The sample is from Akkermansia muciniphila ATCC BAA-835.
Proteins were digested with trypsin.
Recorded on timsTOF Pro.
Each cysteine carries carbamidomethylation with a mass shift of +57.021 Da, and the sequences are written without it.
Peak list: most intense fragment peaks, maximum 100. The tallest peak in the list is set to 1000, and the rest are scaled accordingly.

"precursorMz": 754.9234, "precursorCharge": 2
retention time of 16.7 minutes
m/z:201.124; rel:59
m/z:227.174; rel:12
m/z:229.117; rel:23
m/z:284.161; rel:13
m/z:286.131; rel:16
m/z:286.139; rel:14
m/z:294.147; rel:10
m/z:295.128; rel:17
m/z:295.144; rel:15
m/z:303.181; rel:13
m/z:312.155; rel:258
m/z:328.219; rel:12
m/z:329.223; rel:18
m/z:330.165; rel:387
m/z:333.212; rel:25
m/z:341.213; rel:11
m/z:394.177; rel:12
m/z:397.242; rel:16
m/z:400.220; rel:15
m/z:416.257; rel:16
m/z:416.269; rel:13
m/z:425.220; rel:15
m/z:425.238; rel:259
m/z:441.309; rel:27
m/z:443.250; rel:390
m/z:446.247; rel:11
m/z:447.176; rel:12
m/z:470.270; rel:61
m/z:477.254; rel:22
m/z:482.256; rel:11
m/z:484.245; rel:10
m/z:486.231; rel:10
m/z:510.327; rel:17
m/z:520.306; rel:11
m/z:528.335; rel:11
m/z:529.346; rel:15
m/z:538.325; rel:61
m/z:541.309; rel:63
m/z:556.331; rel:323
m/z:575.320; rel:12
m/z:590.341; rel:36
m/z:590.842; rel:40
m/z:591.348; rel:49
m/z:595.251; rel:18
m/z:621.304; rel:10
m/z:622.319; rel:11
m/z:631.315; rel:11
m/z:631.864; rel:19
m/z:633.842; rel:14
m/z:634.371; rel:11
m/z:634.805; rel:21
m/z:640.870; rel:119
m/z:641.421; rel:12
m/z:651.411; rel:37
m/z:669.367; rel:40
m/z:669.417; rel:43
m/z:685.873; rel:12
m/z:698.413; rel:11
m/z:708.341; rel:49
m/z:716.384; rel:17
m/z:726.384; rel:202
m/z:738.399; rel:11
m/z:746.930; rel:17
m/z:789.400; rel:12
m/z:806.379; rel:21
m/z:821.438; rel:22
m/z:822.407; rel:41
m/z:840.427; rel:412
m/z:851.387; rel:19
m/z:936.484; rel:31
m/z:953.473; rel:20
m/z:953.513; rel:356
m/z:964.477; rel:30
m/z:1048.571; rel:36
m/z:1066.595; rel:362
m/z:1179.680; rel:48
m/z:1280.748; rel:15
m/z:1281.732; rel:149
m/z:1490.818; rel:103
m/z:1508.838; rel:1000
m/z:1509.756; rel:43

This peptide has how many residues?
A total of 14 residues.

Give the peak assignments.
{"333.212": "y3 +SVK", "470.270": "y4 +H", "541.309": "y5 +A", "669.367": "y6 +Q", "726.384": "y7 +G", "840.427": "y8 +N", "953.513": "y9 +I", "477.254": "y9++", "1066.595": "y10 +I", "1179.680": "y11 +I", "590.341": "y11++", "640.870": "y12++ +T", "229.117": "b2 +DL", "330.165": "b3 +T", "443.250": "b4 +I", "556.331": "b5 +I", "669.417": "b6 +I", "822.407": "y8-H2O", "936.484": "y9-NH3", "1048.571": "y10-H2O", "631.864": "y12-H2O++", "312.155": "b3-H2O", "425.238": "b4-H2O", "538.325": "b5-H2O", "651.411": "b6-H2O", "201.124": "a2", "528.335": "a5", "641.421": "a6", "1508.838": "prec", "227.174": "internal-II", "590.842": "y11++ 13C", "591.348": "y11++ 13C2"}

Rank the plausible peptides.
- DLTIIINGQAHSVK [0.99]

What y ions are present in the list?
y3, y4, y5, y6, y7, y8, y9, y10, y11 and y12.